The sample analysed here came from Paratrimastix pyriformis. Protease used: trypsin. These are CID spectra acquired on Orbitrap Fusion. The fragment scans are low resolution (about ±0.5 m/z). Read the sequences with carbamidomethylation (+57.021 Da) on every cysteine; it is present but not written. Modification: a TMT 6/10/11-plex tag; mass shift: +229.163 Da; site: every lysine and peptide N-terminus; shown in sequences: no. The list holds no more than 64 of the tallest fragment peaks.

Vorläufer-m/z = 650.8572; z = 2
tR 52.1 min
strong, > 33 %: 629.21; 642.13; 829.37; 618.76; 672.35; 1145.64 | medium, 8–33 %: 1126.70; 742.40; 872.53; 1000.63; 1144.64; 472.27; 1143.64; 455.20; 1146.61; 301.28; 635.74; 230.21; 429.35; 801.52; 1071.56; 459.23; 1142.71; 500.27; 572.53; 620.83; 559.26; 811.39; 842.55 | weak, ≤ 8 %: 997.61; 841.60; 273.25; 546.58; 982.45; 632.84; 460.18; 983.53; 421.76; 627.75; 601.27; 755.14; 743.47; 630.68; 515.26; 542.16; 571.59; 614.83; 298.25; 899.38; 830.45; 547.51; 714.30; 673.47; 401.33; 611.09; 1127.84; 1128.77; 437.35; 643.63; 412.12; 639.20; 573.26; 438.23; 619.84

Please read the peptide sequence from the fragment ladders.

The precursor is at m/z 650.8572, its charge is 2+, and its neutral mass is 1299.700 Da.

For the y series, read from the C-terminus and start from water plus a proton (19.018):
y 559.26: +540.24 = a gap that this step does not resolve
y 672.35: +113.09 = L/I
y 801.52: +129.17 = E
y 872.53: +71.01 = A
y 1000.63: +128.10 = Q
End of the y ladder to MH+: 300.08 = A with the terminal +229.16

b ions read from the N-terminal end; the starting point is a proton (1.007):
b1 301.28: +300.27 = A with the terminal +229.16
b2 429.35: +128.07 = Q
b3 500.27: +70.92 = A
b4 629.21: +128.94 = E
b5 742.40: +113.19 = L/I
b6 829.37: +86.97 = S
b8 997.61: +168.24 = tentatively A + P, order unknown
b9 1126.70: +129.09 = E
From the last b ion up to MH+ less water: 156.00 = R

Putting the steps together: AQAELS(168.24 Da)ER. This is not a full sequence. L is written for L/I.

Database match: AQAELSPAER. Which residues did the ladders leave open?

168.24 = PA (calculated 168.090)
The peptide's calculated mass is 1299.699 Da.

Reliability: 0.99
Interpreted peaks: y5+ at 559.26 | y6+ at 672.35 | y7+ at 801.52 | y8+ at 872.53 | y9+ at 1000.63 | b1+ at 301.28 | b2+ at 429.35 | b3+ at 500.27 | b4+ at 629.21 | b5+ at 742.40 | b6+ at 829.37 | b8+ at 997.61 | b9+ at 1126.70 | y4-NH3+ at 455.20 | y9-H2O+ at 982.45 | b6-H2O+ at 811.39 | a1+ at 273.25 | a4+ at 601.27 | y4+ or a3+ at 472.27 | parent-H2O++ at 642.13 | y6+ iso1 at 673.47 | b5+ iso1 at 743.47 | b6+ iso1 at 830.45 | b9+ iso1 at 1127.84